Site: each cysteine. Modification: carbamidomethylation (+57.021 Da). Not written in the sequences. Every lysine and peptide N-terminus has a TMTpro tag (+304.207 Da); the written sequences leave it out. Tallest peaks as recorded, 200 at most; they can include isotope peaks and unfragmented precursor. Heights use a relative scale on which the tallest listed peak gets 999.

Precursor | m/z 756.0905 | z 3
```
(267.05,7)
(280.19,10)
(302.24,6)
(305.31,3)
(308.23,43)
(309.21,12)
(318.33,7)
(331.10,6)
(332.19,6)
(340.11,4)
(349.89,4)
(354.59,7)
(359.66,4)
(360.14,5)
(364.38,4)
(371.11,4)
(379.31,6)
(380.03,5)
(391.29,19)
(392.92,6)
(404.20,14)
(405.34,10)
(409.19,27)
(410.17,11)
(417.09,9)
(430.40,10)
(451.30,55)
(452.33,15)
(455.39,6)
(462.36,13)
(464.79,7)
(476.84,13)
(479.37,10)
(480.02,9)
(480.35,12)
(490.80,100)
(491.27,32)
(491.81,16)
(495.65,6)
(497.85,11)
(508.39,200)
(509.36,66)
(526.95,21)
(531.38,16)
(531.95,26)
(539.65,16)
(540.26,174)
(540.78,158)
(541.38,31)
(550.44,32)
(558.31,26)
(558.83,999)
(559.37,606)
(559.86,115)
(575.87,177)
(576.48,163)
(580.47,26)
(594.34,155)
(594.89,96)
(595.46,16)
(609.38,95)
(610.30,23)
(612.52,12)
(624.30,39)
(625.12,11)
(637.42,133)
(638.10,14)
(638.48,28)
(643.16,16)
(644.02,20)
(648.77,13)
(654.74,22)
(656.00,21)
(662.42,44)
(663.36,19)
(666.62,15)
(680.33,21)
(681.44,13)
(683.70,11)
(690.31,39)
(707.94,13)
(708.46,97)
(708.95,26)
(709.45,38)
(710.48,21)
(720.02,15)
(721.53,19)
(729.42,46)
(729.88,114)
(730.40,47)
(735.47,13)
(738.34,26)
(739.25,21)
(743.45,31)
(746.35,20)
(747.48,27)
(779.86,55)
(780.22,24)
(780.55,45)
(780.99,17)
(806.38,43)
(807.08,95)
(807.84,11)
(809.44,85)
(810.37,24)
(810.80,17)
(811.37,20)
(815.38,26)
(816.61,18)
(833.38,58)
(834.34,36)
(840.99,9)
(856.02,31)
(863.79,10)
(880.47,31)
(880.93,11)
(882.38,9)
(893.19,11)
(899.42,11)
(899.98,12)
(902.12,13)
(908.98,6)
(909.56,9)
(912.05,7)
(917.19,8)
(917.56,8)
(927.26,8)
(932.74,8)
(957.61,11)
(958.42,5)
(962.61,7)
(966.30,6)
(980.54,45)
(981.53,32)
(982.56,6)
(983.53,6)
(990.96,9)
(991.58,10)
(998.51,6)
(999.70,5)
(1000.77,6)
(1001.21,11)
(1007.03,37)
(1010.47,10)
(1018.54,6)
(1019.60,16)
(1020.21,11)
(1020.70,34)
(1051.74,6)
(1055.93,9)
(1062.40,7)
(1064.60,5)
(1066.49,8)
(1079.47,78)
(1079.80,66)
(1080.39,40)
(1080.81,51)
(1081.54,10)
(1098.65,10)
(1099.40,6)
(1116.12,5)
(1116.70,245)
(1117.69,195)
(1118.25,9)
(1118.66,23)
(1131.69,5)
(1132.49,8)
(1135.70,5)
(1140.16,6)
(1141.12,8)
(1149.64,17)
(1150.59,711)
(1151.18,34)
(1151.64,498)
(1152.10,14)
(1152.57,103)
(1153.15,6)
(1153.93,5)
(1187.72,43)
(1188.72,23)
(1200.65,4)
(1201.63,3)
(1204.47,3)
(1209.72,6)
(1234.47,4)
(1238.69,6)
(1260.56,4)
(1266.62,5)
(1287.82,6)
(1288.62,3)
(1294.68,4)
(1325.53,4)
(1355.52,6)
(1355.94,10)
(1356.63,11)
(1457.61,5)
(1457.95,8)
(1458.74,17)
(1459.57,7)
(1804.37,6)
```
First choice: VQEGDFVAPPITAEGK
Estimated probability: 0.99
Modified residues: only the fixed ones | Formula: C90[13C]14H166N20[15N]4O31 | Mass error: -0.2 ppm | Intensity explained: 48% | Cleavages seen: 10 of 15 | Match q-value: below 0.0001 | Protein's organism: Streptomyces formicae
Matched peaks: 451.30: y1, 452.33: y1 isotope, 490.80: b6²⁺, 508.39: y2, 509.36: y2 isotope, 540.26: b7²⁺, 558.83: y8²⁺, 575.87: b8²⁺, 594.34: y9²⁺, 624.30: b9²⁺, 637.42: y3, 708.46: y4, 729.88: b11²⁺, 779.86: b12²⁺, 809.44: y5, 810.37: y5 isotope, 833.38: b5, 834.34: b5 isotope, 980.54: b6, 981.53: b6 isotope, 1079.47: b7, 1116.70: y8, 1117.69: y8 isotope, 1150.59: b8, 1187.72: y9, 1188.72: y9 isotope

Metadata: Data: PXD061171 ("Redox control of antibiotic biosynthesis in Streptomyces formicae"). Species: Streptomyces formicae. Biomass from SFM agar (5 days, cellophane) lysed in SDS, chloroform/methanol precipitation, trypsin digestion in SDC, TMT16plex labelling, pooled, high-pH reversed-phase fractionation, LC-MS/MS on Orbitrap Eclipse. Conditions of this sample: material: whole-cell biomass; medium: SFM agar; time: 5 days growth. The proteins were cleaved with trypsin. Precursors were fragmented using CID; instrument: Orbitrap Eclipse. Fragments were measured at unit resolution, so match them within 0.5 m/z.